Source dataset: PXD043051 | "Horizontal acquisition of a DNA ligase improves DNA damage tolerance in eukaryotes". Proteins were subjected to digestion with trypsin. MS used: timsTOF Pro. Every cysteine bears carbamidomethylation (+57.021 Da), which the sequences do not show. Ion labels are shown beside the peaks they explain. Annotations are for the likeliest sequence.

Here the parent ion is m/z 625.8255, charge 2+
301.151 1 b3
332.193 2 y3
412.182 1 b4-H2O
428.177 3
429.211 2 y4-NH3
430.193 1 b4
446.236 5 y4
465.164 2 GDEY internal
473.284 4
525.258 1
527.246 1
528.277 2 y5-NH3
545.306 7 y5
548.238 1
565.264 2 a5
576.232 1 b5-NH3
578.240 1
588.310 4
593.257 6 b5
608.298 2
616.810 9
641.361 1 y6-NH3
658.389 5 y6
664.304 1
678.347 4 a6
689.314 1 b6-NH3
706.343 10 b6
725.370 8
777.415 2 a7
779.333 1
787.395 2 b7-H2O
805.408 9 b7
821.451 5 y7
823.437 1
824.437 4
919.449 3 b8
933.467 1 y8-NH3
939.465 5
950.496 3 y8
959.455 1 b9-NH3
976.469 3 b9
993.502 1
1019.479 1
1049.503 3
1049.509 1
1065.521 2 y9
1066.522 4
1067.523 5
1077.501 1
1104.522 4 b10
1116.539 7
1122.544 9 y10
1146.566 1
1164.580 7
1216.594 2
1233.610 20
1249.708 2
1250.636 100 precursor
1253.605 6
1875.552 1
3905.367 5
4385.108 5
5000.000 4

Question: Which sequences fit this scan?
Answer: {"KGDEYIVNGQK": "99%"}